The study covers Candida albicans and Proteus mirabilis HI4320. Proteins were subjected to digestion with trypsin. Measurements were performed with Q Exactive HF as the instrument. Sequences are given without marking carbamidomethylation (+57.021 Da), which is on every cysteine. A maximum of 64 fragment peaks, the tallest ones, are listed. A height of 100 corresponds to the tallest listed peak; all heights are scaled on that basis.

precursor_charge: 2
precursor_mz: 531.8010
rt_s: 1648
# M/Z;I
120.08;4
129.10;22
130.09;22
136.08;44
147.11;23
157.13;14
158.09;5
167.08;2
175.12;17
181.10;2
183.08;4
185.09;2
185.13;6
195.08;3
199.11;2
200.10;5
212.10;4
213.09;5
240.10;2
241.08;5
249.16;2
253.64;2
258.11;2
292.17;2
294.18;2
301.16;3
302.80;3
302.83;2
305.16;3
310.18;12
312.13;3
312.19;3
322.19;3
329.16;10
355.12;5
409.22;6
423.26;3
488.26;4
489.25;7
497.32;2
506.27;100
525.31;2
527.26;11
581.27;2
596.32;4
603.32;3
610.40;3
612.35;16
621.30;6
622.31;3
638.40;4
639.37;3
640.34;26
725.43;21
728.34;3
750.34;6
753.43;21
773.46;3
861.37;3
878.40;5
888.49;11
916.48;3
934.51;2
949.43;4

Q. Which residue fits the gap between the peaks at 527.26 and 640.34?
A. A difference of 113.08 is observed; it matches leucine or isoleucine (L/I), residue mass 113.08.

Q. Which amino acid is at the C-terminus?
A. That is lysine (K).

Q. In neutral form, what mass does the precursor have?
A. Using (m/z − 1.00728) × 2, the mass is 1061.587 Da.

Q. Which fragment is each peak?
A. 147.11 y1 +K, 310.18 y2 +Y, 423.26 y3 +L, 329.16 b3 +DGR, 527.26 b5 +PT, 640.34 b6 +I, 753.43 b7 +L, 916.48 b8 +Y, 129.10 y1-H2O, 130.09 y1-NH3, 292.17 y2-H2O, 312.13 b3-NH3, 301.16 a3, 612.35 a6, 725.43 a7, 888.49 a8, 294.18 int(PTI-H2O), 312.19 int(PTI), 136.08 immonium Y

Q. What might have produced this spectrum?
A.
* DGRPTILYK	confident
Further peaks fit a co-eluting peptide: LAQEDPSFR/2 at m/z 531.76, with 175.12 y1, 185.13 b2, 322.19 y2, 506.27 y4, 621.30 y5, 750.34 y6, 878.40 y7, 949.43 y8